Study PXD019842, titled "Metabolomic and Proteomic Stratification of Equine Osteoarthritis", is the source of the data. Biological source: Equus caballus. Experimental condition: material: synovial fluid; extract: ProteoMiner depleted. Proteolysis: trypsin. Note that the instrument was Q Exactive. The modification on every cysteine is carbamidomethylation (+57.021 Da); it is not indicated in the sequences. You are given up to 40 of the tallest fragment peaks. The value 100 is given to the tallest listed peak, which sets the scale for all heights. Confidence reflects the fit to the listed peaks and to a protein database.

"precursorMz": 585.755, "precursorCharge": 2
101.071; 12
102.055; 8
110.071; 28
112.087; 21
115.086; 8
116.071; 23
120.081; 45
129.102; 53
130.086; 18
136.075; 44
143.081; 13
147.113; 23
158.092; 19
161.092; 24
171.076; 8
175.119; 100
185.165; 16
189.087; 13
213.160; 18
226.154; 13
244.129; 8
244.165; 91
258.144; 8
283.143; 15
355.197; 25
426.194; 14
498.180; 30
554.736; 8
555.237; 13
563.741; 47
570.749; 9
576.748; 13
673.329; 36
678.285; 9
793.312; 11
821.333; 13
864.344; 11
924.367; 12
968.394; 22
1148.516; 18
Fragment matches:
- 175.119: y1
- 673.329: y5
- 189.087: b2
- 498.180: b5
- 158.092: y1-NH3
- 793.312: y6-NH3
- 864.344: y7-NH3
- 171.076: b2-H2O
- 161.092: a2
- 576.748: precursor-H2O^2
- 112.087: imm(R-NH3)
- 120.081: imm(F)
- 136.075: imm(Y)
Candidates, best first:
1. TSTADYSTFR and a sodium ion in place of a proton (+21.982 Da), position not fixed by the fragments (0.40)
Neutral mass: 1169.495 Da